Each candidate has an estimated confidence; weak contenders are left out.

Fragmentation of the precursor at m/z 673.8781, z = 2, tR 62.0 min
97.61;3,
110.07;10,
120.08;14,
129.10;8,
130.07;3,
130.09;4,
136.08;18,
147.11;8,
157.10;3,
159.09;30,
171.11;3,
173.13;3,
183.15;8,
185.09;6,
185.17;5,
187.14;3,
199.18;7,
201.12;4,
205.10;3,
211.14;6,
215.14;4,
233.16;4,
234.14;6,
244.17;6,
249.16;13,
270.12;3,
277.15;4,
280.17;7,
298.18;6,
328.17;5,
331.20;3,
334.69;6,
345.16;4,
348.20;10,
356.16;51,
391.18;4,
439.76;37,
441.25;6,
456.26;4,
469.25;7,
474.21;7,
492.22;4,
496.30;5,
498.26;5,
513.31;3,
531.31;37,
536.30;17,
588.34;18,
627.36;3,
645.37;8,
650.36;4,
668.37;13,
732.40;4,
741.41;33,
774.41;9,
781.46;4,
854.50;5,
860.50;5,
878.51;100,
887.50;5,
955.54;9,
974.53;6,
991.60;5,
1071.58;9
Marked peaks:
147.11 y1
234.14 y2
531.31 y5
668.37 y6
334.69 y6(2+)
781.46 y7
878.51 y8
439.76 y8(2+)
991.60 y9
496.30 y9(2+)
356.16 b3
469.25 b4
129.10 y1-H2O
130.09 y1-NH3
513.31 y5-H2O
650.36 y6-H2O
860.50 y8-H2O
328.17 a3
441.25 a4
173.13 int. TV-CO
183.15 int. IP-CO
201.12 int. TV
211.14 int. IP
280.17 int. PTV-H2O
298.18 int. PTV
348.20 int. PLH
645.37 int. PLHPTV
110.07 imm(H)
Call: C(pyrocam)VLIPLHPTVSK
Reliability: moderate
Neutral mass: 1345.742 Da

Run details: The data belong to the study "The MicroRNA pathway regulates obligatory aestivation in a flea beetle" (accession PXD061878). Sample from Psylliodes chrysocephalus. Sample details: material: whole body, adult females (pool of 4). Enzymatic digestion was performed using trypsin. Fragmentation: HCD; instrument: Q Exactive.